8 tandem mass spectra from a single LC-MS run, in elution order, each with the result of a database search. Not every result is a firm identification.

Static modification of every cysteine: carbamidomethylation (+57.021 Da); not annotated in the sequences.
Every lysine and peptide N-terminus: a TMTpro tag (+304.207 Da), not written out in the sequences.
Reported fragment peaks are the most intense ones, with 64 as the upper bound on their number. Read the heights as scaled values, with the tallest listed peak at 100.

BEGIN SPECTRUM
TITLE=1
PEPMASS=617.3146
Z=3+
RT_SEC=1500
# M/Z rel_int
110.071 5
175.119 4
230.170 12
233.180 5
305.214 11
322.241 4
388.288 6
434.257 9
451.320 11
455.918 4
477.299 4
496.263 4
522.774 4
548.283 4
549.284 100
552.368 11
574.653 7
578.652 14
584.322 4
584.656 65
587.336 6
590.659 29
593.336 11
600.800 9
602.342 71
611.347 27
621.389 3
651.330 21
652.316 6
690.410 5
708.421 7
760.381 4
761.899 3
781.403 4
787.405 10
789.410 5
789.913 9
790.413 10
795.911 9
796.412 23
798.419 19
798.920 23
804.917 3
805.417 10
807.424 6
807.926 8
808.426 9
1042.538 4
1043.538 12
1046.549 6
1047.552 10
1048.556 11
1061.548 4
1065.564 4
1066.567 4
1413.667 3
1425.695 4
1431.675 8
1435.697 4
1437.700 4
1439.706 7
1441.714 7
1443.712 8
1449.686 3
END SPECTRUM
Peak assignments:
451.320	y1 +K
552.368	y2 +T
651.330	y8(2+)
434.257	b1 +E
549.284	b2 +D
760.381	b4 +PN
522.774	b6(2+) +QR
621.389	y3-98
708.421	y4-98
602.342	y8-98(2+)
600.800	b8-98(2+)
584.656	precursor-98(3+)
496.263	PNQR internal
305.214	cleaved tag
Proposed sequence: EDPNQRSS(ph)TK
ID confidence: 0.65
Not ruled out: EDPNQRS(ph)STK (prob. 0.35)

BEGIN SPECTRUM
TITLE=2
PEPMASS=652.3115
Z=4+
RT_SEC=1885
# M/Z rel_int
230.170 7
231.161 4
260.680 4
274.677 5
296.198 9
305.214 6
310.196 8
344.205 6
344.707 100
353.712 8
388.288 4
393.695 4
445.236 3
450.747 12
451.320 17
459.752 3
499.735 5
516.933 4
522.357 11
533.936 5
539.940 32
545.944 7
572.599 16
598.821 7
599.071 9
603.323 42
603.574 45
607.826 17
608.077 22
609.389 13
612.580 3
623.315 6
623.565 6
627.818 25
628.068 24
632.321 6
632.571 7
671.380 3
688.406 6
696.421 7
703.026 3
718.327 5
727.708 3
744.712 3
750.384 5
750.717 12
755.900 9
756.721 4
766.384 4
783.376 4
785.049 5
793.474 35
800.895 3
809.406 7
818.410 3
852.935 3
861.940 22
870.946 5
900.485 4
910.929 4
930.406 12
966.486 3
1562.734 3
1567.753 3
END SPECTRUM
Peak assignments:
451.320	y1 +K
522.357	y2 +A
609.389	y3 +S
696.421	y4 +S
793.474	y5 +P
910.929	y13(2+)
231.161	b1(2+) +R
274.677	b2(2+) +S
310.196	b3(2+) +A
393.695	b4(2+) +S(ph)
499.735	b6(2+) +PD
755.900	y11-98(2+)
861.940	y13-98(2+)
688.406	b4-98
344.707	b4-98(2+)
900.485	b6-98
450.747	b6-98(2+)
627.818	precursor-98(4+)
305.214	cleaved tag
628.068	precursor-98(4+) M+1
Proposed sequence: RSAS(ph)PDYNRTNS(ph)PSSAK
ID confidence: 0.85
Not ruled out: RSAS(ph)PDYNRT(ph)NSPSSAK (prob. 0.10)

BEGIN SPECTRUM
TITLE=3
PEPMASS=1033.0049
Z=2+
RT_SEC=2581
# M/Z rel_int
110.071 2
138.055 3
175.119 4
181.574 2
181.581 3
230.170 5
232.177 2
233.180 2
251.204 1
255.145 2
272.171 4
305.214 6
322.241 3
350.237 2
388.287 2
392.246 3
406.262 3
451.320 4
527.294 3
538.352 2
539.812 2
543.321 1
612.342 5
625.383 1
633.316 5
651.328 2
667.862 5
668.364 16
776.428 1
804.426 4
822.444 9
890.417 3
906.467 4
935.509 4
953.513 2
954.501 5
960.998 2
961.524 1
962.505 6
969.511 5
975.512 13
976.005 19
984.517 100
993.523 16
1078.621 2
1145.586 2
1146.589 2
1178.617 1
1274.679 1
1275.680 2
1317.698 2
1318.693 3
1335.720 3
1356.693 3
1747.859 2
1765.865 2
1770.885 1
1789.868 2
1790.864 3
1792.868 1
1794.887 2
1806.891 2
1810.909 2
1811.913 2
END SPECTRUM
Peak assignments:
175.119	y1 +R
272.171	y2 +P
527.294	y5 +PAS
822.444	y8 +PPT
667.862	y13(2+)
392.246	b1 +S
255.145	y2-17
961.524	y9-17
1317.698	y13-17
633.316	b4-98
890.417	b7-98
1145.586	b9-98
305.214	cleaved tag
1146.589	b9-98 M+1
Proposed sequence: SGS(ph)DAGEVRPPTPASPR
ID confidence: 0.85
Not ruled out: S(ph)GSDAGEVRPPTPASPR (prob. 0.05)

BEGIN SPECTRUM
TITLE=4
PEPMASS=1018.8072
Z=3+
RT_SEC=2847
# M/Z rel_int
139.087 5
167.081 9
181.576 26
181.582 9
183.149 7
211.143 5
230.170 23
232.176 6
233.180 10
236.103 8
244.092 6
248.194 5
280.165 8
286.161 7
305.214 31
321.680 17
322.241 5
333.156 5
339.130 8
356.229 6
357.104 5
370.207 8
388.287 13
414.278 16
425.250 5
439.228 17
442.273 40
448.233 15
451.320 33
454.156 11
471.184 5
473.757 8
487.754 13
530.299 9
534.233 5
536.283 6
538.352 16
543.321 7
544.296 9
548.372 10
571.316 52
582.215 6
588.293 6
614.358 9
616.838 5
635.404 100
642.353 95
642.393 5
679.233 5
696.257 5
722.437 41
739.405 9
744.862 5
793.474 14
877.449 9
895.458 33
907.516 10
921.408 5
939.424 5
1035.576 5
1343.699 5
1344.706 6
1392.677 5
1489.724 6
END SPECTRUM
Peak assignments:
451.320	y1 +K
538.352	y2 +S
635.404	y3 +P
722.437	y4 +S
793.474	y5 +A
907.516	y6 +N
1035.576	y7 +Q
442.273	b1 +H
571.316	b2 +E
286.161	b2(2+)
642.353	b3 +A
321.680	b3(2+)
739.405	b4 +P
370.207	b4(2+)
895.458	b6-98
448.233	b6-98(2+)
414.278	a1
543.321	a2
614.358	a3
183.149	PL-28 internal
211.143	PL internal
244.092	DQ internal
305.214	cleaved tag
Proposed sequence: HEAPSS(ph)PLSGQPCGDDQNASPSK
ID confidence: 0.85
Not ruled out: HEAPS(ph)SPLSGQPCGDDQNASPSK (prob. 0.15)

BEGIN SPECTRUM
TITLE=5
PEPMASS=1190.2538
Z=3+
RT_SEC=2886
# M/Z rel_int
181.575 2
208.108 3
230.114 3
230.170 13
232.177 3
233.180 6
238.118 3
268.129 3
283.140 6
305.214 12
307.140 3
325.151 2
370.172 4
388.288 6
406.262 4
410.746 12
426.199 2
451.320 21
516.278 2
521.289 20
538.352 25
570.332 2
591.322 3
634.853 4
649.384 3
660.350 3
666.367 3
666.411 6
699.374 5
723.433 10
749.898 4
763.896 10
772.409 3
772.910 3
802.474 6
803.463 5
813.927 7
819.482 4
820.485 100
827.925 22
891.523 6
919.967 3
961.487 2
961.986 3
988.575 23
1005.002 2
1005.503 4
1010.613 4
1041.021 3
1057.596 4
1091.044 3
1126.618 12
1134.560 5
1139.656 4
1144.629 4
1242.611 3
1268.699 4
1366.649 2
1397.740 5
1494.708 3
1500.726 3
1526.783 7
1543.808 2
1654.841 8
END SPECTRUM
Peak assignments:
451.320	y1 +K
538.352	y2 +S
666.411	y3 +Q
723.433	y4 +G
820.485	y5 +P
410.746	y5(2+)
891.523	y6 +A
988.575	y7 +P
1242.611	y9 +SS(ph)
406.262	b1 +T
521.289	b2 +D
1010.613	b4 +GK
1139.656	b5 +E
570.332	b5(2+)
1268.699	b6 +E
634.853	b6(2+)
1397.740	b7 +E
699.374	b7(2+)
1526.783	b8 +E
763.896	b8(2+)
1654.841	b9 +Q
827.925	b9(2+)
919.967	b11(2+) +PS
649.384	y3-17
802.474	y5-18
803.463	y5-17
1057.596	y8-98
1144.629	y9-98
961.487	b12-18(2+)
961.986	b12-17(2+)
1005.002	b13-18(2+)
1005.503	b13-17(2+)
1041.021	b14-17(2+)
1091.044	b15-18(2+)
230.114	TQ internal
283.140	PGQ internal
370.172	PGQS internal
305.214	cleaved tag
Proposed sequence: TDGKEEEEQPSTSATQSS(ph)PAPGQSK
ID confidence: 0.55
Not ruled out: TDGKEEEEQPST(ph)SATQSSPAPGQSK (prob. 0.25); TDGKEEEEQPSTS(ph)ATQSSPAPGQSK (prob. 0.10); TDGKEEEEQPS(ph)TSATQSSPAPGQSK (prob. 0.05)

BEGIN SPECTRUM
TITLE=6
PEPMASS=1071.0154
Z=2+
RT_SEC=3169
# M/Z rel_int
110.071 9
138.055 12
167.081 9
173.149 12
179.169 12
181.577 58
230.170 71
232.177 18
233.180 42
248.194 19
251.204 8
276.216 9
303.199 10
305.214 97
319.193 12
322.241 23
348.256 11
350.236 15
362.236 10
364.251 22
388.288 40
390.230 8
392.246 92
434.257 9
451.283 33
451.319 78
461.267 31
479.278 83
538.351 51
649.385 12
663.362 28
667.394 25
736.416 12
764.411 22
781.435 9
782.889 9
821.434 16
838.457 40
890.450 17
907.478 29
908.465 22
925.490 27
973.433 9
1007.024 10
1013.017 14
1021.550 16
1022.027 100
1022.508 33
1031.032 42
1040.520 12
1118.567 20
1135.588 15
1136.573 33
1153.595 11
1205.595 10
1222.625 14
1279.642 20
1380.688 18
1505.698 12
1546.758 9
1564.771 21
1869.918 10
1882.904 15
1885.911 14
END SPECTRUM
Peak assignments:
451.319	y1 +K
538.351	y2 +S
667.394	y3 +E
781.435	y4 +N
838.457	y5 +G
392.246	b1 +S
479.278	b2 +S
663.362	b4 +PS
764.411	b5 +T
821.434	b6 +G
908.465	b7 +S
1021.550	b8 +L
1136.573	b9 +D
649.385	y3-18
907.478	y6-98
1022.508	y7-98
1135.588	y8-98
1222.625	y9-98
1279.642	y10-98
1380.688	y11-98
1564.771	y13-98
782.889	y13-98(2+)
461.267	b2-18
890.450	b7-18
1118.567	b9-18
1205.595	b10-98
1505.698	b13-98
364.251	a1
451.283	a2
736.416	a5
1022.027	precursor-98(2+)
305.214	cleaved tag
Proposed sequence: SSPSTGSLDS(ph)GNESK
ID confidence: 0.98

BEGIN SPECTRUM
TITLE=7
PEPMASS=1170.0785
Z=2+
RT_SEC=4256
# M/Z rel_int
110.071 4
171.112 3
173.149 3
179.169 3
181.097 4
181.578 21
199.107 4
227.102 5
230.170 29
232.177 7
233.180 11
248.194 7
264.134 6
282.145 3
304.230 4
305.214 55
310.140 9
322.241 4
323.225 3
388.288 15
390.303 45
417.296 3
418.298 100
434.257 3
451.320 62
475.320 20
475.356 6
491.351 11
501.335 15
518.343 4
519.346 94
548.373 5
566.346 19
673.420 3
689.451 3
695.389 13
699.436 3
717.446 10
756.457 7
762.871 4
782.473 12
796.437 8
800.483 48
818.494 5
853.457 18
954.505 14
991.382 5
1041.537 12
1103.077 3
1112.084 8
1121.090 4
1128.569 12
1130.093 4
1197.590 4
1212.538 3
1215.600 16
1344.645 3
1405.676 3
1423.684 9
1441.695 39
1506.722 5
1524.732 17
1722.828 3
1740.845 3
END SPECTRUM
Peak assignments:
451.320	y1 +K
566.346	y2 +D
695.389	y3 +E
796.437	y4 +T
853.457	y5 +G
954.505	y6 +T
1041.537	y7 +S
1128.569	y8 +S
1215.600	y9 +S
1344.645	y10 +E
1441.695	y11 +P
418.298	b1 +L
519.346	b2 +T
717.446	b4 +PT
1197.590	y9-18
1423.684	y11-18
1524.732	y12-98
762.871	y12-98(2+)
1722.828	y14-98
501.335	b2-18
699.436	b4-18
800.483	b5-98
390.303	a1
491.351	a2
689.451	a4
1121.090	precursor-98(2+)
171.112	TP-28 internal
181.097	TP-18 internal
199.107	TP internal
227.102	PE internal
305.214	cleaved tag
Proposed sequence: LTPTT(ph)PESSSTGTEDK
ID confidence: 0.99

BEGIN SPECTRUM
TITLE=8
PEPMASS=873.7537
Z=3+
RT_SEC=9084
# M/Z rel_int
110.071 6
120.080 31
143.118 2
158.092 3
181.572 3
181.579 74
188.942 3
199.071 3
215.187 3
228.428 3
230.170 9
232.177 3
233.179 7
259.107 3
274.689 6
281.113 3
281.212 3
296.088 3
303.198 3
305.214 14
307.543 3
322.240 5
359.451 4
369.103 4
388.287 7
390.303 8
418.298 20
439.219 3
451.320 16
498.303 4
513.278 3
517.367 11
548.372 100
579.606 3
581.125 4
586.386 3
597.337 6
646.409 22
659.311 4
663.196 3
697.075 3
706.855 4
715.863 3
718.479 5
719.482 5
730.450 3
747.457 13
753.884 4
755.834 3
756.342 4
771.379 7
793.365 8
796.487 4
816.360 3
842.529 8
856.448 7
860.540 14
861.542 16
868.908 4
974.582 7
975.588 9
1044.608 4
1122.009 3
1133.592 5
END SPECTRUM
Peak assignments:
451.320	y1 +K
548.372	y2 +P
274.689	y2(2+)
718.479	y4 +GI
418.298	b1 +I
517.367	b2 +V
646.409	b3 +E
747.457	b4 +T
860.540	b5 +I
974.582	b6 +N
842.529	b5-18
390.303	a1
120.080	imm. F
305.214	cleaved tag
Proposed sequence: IVETINS(ph)DSDS(ph)EFGIPK
ID confidence: 0.35
Not ruled out: IVETINSDS(ph)DS(ph)EFGIPK (prob. 0.30); IVETINS(ph)DS(ph)DSEFGIPK (prob. 0.30)

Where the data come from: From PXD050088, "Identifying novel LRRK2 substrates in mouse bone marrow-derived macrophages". Origin (species): Mus musculus. Conditions of this sample: material: bone marrow-derived macrophages. The protein sample was treated with trypsin for digestion. MS2 spectra: HCD, acquired on Orbitrap Eclipse.